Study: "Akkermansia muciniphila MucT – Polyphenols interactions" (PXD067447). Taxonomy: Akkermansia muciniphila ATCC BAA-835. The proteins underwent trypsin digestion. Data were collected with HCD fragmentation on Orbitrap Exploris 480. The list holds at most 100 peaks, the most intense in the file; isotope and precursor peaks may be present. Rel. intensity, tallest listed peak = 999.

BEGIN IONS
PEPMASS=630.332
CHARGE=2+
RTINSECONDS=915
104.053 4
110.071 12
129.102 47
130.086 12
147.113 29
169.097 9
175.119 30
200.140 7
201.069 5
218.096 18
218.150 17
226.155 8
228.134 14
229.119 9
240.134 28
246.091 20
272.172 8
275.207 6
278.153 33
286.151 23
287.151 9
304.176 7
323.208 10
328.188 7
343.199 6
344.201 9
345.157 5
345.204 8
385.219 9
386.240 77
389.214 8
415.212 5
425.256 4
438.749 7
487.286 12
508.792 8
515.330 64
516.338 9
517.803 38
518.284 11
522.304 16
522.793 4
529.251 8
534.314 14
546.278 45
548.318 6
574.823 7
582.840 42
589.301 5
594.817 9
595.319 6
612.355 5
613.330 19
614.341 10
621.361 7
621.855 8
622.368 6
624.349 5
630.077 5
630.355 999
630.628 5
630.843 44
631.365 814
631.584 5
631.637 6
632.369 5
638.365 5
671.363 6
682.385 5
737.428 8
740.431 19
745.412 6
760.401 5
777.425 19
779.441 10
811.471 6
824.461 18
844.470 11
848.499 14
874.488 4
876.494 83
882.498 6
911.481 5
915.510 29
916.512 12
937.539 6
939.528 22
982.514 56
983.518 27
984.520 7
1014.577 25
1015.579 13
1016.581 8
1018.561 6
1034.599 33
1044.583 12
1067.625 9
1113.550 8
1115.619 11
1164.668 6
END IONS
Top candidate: AC[+71.0371]VAVRPVDMK - fairly confident
Theoretical neutral mass: 1258.6526 Da
Matched intensity: 13%
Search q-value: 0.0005
Protein match: Alpha-2-macroglobulin domain protein (Amuc_1565, B2ULJ9)
Location: 467-477
Species: Akkermansia muciniphila
Order not shown by the fragments: V5-R6, P7-D9
Peak identities: [(104.053, "imm(M)"), (129.102, "y1-H2O"), (130.086, "y1-NH3"), (147.113, "y1"), (218.096, "a2"), (246.091, "b2"), (278.153, "y2"), (286.151, "y5-H2O(2+)"), (345.157, "b3"), (589.301, "y5"), (594.817, "y10(2+)"), (595.319, "y10(2+) 13C"), (671.363, "b6"), (844.470, "y7"), (915.510, "y8"), (916.512, "y8 13C"), (982.514, "b9"), (983.518, "b9 13C"), (984.520, "b9 13C2"), (1014.577, "y9"), (1015.579, "y9 13C"), (1016.581, "y9 13C2"), (1113.550, "b10")]